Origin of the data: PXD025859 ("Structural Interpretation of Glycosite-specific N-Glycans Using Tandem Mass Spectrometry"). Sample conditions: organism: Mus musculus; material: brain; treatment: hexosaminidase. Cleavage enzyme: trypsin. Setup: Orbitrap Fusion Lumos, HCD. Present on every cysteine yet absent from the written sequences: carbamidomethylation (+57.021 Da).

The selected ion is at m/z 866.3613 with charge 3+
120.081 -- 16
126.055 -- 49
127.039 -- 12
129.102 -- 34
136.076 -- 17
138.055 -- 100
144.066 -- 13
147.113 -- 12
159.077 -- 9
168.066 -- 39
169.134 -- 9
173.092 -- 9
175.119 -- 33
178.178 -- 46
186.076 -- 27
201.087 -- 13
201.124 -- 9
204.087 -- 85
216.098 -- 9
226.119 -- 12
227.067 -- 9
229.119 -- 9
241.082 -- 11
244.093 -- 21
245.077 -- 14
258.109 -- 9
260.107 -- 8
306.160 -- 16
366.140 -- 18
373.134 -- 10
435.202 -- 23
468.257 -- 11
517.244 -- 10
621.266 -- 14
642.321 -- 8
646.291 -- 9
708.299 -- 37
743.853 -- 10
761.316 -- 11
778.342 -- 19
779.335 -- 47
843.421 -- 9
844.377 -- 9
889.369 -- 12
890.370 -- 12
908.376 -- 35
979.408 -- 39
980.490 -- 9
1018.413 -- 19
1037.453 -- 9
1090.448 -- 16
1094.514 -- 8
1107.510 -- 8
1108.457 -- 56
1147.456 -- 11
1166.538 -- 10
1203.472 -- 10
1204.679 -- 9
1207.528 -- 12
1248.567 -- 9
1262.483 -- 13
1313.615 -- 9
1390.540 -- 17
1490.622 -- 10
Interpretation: KMQEEDQEEDQVEAEASADEMR [99%]
Modified residues: none | Elemental formula: C101H161N29O47S2 | Monoisotopic mass: 2596.0541 Da | Intensity explained: 38% | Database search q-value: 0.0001 | From protein: Calcium/calmodulin-dependent protein kinase type IV (Camk4, P08414) | Protein positions: 371-392 | Taxon: Mus musculus | Measured neutral mass: 2596.062 Da | Order taken from the database: K1-E4, A18-D19
Fragment ions:
y1	175.119
y2	306.160
int(EDQ)	373.134
y3	435.202
b4	517.244
y5	621.266
b5	646.291
y6	708.299
b6	761.316
y7	779.335
b7	889.369
y8-H2O	890.370
y8	908.376
y9	979.408
b8	1018.413
y10-H2O	1090.448
y10	1108.457
b9	1147.456
b21-NH3 2+	1203.472
y11	1207.528
b10	1262.483
b11	1390.540
Likely also present: GEGSSSLHASSFTPGTSPTSVSSLDEDSDSSPSHK, charge 4, m/z 866.89; its peaks: y1 147.113, b3 244.093, y4 468.257, y6 642.321, y8 844.377, y14 1490.622